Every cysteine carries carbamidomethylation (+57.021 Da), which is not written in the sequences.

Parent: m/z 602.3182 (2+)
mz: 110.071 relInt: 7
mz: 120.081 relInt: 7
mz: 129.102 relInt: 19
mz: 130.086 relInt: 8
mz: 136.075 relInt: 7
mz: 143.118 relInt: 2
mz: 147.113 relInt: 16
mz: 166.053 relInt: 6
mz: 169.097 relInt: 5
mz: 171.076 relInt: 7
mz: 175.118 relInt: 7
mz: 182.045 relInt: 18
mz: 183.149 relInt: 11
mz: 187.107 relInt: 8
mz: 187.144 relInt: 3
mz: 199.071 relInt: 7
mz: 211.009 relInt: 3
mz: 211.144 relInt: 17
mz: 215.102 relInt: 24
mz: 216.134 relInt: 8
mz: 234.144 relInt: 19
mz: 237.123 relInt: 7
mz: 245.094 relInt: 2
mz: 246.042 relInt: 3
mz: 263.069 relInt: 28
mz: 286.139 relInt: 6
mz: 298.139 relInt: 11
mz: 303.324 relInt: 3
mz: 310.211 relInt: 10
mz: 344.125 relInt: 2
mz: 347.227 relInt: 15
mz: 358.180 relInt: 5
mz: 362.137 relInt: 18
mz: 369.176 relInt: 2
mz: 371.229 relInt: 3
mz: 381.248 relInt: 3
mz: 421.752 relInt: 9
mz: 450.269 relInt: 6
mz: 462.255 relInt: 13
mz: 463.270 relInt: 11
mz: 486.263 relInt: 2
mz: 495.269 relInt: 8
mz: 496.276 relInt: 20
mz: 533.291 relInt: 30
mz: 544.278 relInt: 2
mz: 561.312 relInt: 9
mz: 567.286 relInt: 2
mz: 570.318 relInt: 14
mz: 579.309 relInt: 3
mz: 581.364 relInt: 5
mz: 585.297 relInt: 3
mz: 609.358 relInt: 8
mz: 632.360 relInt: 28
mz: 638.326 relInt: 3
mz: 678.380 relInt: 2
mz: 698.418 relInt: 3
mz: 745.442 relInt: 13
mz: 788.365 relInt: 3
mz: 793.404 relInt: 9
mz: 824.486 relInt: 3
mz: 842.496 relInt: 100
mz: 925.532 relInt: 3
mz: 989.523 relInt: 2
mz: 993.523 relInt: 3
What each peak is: 147.11 (y1 +K), 234.14 (y2 +S), 347.23 (y3 +L), 462.26 (y4 +D), 533.29 (y5 +A), 632.36 (y6 +V), 745.44 (y7 +L), 842.50 (y8 +P), 421.75 (y8 2+), 989.52 (y9 +M[Oxidation]), 495.27 (y9 2+), 215.10 (b2 +VD), 362.14 (b3 +M[Oxidation]), 129.10 (y1-H2O), 130.09 (y1-NH3), 216.13 (y2-H2O), 824.49 (y8-H2O), 925.53 (y9-CH4SO), 463.27 (y9-CH4SO 2+), 486.26 (y9-H2O 2+), 298.14 (b3-CH4SO), 344.13 (b3-H2O), 678.38 (b7-CH4SO), 793.40 (b8-CH4SO), 993.52 (b10-CH4SO), 187.11 (a2), 570.32 (p-CH4SO 2+), 183.15 (internal PL-CO), 211.14 (internal PL), 245.09 (internal M[Oxidation]P), 263.07 (internal DM[Oxidation]), 286.14 (internal VAD), 310.21 (internal PLV), 358.18 (internal M[Oxidation]PL), 381.25 (internal PLVA), 496.28 (internal PLVAD), 609.36 (internal PLVADL)
Rank 1: VDM[Oxidation]PLVADLSK
Confidence in the match: 99%
Mods: oxidation on M3
Precursor mass error: +0.1 ppm
Bond coverage: 9 of 10
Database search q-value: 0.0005
Precursor neutral mass: 1202.622 Da

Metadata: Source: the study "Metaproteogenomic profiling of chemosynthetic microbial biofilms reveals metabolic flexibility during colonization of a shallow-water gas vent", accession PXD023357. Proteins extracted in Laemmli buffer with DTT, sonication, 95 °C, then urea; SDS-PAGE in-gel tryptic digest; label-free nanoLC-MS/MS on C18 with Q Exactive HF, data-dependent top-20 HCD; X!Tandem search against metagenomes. Sample details: organism: microbial mat metagenome (Epsilon- and Gammaproteobacteria); material: filamentous microbial biofilm; setting: shallow-water marine gas vent, about 3 m depth; extract: total protein, Laemmli buffer and urea, in-gel trypsin digest; method: label-free nanoLC-MS/MS, C18, Q Exactive HF, data-dependent acquisition. Proteins were cut into peptides with trypsin.